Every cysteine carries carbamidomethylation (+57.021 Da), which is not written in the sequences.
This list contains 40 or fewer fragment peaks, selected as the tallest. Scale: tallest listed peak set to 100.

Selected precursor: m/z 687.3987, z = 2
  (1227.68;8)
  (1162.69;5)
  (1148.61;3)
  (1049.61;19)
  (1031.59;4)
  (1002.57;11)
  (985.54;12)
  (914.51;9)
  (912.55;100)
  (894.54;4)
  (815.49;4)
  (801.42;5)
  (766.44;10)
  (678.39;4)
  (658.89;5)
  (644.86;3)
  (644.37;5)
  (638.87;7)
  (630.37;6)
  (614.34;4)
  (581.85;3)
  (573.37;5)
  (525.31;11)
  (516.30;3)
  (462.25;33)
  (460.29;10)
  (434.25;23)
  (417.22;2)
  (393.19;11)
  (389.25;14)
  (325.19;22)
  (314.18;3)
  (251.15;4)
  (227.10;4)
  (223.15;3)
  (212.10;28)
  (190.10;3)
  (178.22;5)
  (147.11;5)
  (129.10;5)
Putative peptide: PNIHPELLAK(gg)K
How sure: very strong
Close rivals: none in contention
Modified residues: a diglycine remnant of ubiquitin on K10 | Calculated monoisotopic mass: 1372.7827 Da | Error: +0.1 ppm | Explained intensity: 87% | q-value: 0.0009 | Source protein: Core histone macro-H2A.1 (MACROH2A1, O75367) | Location: 107-117 | Protein's organism: Homo sapiens | Precursor neutral mass: 1372.783 Da | Stretches of unproven order: E6-L7
Peak identities:
  129.10 y1-H2O
  147.11 y1
  212.10 b2
  223.15 int IH-CO
  227.10 int PE
  251.15 int IH
  314.18 int AK(gg)
  325.19 b3
  389.25 y2
  434.25 a4
  460.29 y3
  462.25 b4
  516.30 y8-H2O²⁺
  525.31 y8²⁺
  573.37 y4
  581.85 y9²⁺
  614.34 b10²⁺
  638.87 y10²⁺
  678.39 prec-H2O²⁺
  766.44 int PELLAK(gg)
  801.42 b7
  815.49 y6
  894.54 y7-H2O
  912.55 y7
  914.51 b8
  985.54 b9
  1031.59 y8-H2O
  1049.61 y8
  1162.69 y9
  1227.68 b10

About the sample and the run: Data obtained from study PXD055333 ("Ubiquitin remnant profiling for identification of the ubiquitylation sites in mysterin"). The origin of the sample is Homo sapiens. Sample details: strain: HEK293T; material: cells; genotype: mysterin RZ finger mutant (H4509A) overexpression; extract: K-ε-GG ubiquitin remnant peptide enrichment. Protease used: trypsin. Setup: Orbitrap Fusion Lumos, HCD.